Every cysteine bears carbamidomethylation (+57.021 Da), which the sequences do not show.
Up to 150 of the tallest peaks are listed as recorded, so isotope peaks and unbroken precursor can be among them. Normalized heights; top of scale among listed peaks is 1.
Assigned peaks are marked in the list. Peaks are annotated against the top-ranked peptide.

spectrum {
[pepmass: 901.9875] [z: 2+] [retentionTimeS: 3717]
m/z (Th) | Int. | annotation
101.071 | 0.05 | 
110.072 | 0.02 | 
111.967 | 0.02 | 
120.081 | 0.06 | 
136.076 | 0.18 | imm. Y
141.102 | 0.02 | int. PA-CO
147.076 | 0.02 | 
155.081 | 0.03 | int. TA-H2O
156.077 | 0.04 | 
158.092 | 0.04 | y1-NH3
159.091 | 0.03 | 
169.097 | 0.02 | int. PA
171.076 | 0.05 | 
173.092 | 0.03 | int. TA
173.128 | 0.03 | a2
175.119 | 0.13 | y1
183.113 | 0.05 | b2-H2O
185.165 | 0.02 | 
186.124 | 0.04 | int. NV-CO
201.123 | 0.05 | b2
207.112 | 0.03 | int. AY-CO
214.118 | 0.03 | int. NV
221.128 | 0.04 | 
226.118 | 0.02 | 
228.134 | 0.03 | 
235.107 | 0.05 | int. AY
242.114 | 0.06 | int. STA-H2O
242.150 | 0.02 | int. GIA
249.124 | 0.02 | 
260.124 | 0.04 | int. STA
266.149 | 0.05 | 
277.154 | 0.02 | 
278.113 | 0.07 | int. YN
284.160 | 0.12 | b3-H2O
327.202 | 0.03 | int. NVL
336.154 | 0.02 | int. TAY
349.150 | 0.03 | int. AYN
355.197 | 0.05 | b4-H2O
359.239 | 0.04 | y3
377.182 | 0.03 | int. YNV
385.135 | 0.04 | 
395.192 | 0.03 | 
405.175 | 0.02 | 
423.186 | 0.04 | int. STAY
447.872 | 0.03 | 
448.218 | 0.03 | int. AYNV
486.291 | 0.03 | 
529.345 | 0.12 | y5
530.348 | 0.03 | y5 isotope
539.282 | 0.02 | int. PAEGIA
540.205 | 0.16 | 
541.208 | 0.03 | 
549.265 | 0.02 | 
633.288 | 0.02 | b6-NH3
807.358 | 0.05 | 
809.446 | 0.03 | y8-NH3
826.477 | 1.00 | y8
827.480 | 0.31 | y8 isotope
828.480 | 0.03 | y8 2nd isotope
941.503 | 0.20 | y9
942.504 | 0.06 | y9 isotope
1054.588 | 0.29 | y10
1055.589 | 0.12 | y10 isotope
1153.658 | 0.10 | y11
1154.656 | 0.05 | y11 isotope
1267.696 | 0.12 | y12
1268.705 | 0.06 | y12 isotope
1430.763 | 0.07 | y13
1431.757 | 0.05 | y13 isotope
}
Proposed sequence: ISTAYNVLDPAEGIALR, 0.99
Mods: none | Formula: C80H131N21O26 | Monoisotopic mass: 1801.9574 Da | Precursor mass error: +1.7 ppm | Backbone bonds with an ion: 10 of 16

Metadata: Organism of origin: Synechococcus elongatus PCC 7942 = FACHB-805. Recorded for this sample: strain: PCC 7942; material: isolated thylakoid membranes; genotype: wild type; medium: BG11; treatment: growth light (40 µmol photons m-2 s-1); time: 14 days. Proteins were cut into peptides with trypsin. Spectra from Q Exactive.